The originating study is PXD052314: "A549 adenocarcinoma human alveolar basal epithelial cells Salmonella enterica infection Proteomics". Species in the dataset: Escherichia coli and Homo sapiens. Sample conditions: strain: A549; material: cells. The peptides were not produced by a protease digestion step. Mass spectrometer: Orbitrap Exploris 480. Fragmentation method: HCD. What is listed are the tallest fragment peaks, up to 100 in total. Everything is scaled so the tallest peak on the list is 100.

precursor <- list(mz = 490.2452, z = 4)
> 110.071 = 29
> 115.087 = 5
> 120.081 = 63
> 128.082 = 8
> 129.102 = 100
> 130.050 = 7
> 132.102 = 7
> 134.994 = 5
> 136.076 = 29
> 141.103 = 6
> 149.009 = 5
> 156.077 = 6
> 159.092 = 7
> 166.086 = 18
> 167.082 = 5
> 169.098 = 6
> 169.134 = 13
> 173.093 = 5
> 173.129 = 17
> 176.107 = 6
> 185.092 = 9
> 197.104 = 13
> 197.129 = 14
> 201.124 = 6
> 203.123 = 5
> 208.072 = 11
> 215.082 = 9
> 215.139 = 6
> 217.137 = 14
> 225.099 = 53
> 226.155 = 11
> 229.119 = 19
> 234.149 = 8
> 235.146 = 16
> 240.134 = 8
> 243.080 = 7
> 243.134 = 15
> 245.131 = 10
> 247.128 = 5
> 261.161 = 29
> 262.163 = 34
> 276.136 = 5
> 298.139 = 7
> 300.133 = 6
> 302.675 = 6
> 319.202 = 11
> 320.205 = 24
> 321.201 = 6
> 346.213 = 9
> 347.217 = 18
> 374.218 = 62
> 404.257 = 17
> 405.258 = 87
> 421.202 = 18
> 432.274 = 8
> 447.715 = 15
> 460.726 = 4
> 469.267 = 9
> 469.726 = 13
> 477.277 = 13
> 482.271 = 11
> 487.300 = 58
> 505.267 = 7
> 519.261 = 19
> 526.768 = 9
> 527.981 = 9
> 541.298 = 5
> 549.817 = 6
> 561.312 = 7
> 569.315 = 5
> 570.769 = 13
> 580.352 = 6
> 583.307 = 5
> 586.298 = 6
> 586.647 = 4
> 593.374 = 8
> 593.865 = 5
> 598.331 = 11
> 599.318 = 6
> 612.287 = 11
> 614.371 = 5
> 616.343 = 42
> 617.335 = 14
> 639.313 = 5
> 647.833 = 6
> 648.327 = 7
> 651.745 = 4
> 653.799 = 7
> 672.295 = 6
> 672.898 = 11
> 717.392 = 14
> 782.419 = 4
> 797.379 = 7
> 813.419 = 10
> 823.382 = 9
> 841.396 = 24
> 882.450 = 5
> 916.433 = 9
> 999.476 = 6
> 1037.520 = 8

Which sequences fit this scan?
SHPRDFTPVCTTELGRAA
Certainty: near certain, 99%
Lower-ranked matches: n/a

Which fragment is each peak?
374.22 is y4, 487.30 is y5, 616.34 is y6, 717.39 is y7, 225.10 is b2, 841.40 is b7, 421.20 is b7++, 469.73 is b8++, 1037.52 is b9, 519.26 is b9++, 570.77 is b10++, 598.33 is y6-H2O, 599.32 is y6-NH3, 823.38 is b7-H2O, 460.73 is b8-H2O++, 612.29 is b11-H2O++, 197.10 is a2, 110.07 is Imm-H, 120.08 is Imm-F

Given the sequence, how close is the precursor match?
The calculated m/z is 490.2442, so the error is +2.1 ppm.

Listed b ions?
b2, b7, b8, b9 and b10.

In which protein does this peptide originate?
Peroxiredoxin-6 (PRDX6, P30041, Homo sapiens), residues 38 to 55.